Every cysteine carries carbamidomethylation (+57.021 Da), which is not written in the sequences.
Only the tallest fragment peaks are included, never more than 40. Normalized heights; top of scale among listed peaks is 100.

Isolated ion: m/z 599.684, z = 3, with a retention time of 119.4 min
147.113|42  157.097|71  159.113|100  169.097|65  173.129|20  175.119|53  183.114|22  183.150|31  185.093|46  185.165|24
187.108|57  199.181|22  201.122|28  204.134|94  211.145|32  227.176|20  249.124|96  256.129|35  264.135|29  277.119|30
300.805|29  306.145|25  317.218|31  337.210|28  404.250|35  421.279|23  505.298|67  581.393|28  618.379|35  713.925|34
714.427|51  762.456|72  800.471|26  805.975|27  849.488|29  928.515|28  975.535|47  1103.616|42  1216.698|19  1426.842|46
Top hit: VSSPPLLKDELLTSLGK (prob. 0.99)
Calculated mass: 1796.0295 Da; Intensity explained: 76%; Protein match: Aldo-keto reductase family 1 member D1 (Akr1d1, P31210); Neutral mass: 1796.030 Da; Specificity: one end was not made by the enzyme; Residues whose order the peaks leave open: P5-L6, D9-L11
Ion assignments:
- y1, 147.113
- SP-CO internal, 157.097
- y3++, 159.113
- b2-H2O, 169.097
- SL-CO internal, 173.129
- SL-H2O internal, 183.114
- PL-CO internal, 183.150
- SP internal, 185.093
- b2, 187.108
- LL-CO internal, 199.181
- SL internal, 201.122
- y2, 204.134
- PL internal, 211.145
- LL internal, 227.176
- b3-H2O, 256.129
- y3, 317.218
- y4, 404.250
- PPLL internal, 421.279
- y5, 505.298
- y6, 618.379
- y13++, 713.925
- y13++ 13C, 714.427
- y14++, 762.456
- y15++, 805.975
- y16++, 849.488
- y9, 975.535
- y10, 1103.616
- y11, 1216.698
- y13, 1426.842

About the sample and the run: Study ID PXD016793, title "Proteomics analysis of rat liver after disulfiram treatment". Sample species: Rattus norvegicus. Sample details: strain: Sprague-Dawley; material: liver; treatment: none (standard diet alone); dose: 0 mg/kg body weight; medium: standard diet; time: 12 weeks. The proteins were cleaved with trypsin. Recorded with HCD fragmentation (instrument: Q Exactive).